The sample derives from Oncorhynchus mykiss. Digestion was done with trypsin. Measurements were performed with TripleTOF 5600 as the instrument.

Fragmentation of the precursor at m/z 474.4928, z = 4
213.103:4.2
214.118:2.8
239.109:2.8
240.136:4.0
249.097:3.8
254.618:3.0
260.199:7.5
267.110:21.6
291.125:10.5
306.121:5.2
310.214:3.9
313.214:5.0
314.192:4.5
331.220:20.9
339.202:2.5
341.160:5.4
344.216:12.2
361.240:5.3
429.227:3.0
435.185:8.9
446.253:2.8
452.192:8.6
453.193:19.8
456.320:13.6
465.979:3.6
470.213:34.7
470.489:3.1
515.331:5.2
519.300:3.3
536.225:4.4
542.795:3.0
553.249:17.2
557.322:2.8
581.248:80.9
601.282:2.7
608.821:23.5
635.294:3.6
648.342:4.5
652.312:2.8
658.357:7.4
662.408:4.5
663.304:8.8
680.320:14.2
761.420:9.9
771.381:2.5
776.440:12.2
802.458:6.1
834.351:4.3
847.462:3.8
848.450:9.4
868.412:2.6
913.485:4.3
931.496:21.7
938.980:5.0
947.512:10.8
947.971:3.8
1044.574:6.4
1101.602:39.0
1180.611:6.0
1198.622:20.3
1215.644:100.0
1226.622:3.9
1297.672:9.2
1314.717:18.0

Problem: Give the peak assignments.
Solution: 331.220 y2 +RR, 446.253 y3 +D, 344.216 y5++ +IK, 802.458 y6 +D, 931.496 y7 +E, 1044.574 y8 +L, 1101.602 y9 +G, 1215.644 y10 +N, 1314.717 y11 +V, 267.110 b2 +HE, 453.193 b3 +W, 581.248 b4 +Q, 291.125 b4++, 680.320 b5 +V, 314.192 y2-NH3, 429.227 y3-NH3, 557.322 y4-NH3, 913.485 y7-H2O, 542.795 y9-NH3++, 1198.622 y10-NH3, 1297.672 y11-NH3, 249.097 b2-H2O, 435.185 b3-H2O, 834.351 b7-NH3, 652.312 b11-H2O++, 553.249 a4, 214.118 int. VN

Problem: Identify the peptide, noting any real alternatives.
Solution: HEWQVNGLEDIKDRR
Certainty: high, 99%
Alternatives: none

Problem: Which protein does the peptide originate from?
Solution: Atlastin 3 (A0A8C7V5W1), residues 545 to 559; number of other genes with the same peptide: 10.

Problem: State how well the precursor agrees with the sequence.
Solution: Against the calculated m/z of 474.4934, the error is -1.3 ppm.